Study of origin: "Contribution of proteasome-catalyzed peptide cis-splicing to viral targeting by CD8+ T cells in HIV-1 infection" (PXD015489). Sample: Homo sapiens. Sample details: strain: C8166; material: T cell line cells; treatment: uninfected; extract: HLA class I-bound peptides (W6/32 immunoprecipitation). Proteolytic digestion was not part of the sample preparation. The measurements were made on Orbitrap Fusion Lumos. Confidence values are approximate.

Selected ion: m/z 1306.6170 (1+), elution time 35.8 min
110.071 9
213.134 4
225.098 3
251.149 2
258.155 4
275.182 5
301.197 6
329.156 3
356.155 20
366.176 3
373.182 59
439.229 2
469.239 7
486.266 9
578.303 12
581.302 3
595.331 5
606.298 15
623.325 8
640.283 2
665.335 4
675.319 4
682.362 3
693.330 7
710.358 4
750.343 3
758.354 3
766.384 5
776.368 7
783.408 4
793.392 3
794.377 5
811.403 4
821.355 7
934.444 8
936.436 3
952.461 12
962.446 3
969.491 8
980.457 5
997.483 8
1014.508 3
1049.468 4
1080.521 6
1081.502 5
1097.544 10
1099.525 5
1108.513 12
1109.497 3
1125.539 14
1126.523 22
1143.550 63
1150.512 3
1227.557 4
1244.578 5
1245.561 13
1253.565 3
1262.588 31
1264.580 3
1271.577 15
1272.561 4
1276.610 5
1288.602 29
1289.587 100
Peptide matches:
1) RTDLHSTWQY	almost certain, 99%
Formula: C58H83N17O18; Precursor mass error: -0.4 ppm; Intensity explained: 55%; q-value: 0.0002; Residues whose order the peaks leave open: none
Peak identities:
821.355,y6
934.444,y7
1049.468,y8
1150.512,y9
258.155,b2
373.182,b3
486.266,b4
623.325,b5
710.358,b6
811.403,b7
997.483,b8
1125.539,b9
606.298,b5-NH3
693.330,b6-NH3
793.392,b7-H2O
794.377,b7-NH3
980.457,b8-NH3
1108.513,b9-NH3
595.331,a5
682.362,a6
783.408,a7
969.491,a8
1097.544,a9
1288.602,p-H2O
1289.587,p-NH3
225.098,int. HS
251.149,int. LH
366.176,int. DLH
439.229,int. LHST
110.071,Imm-H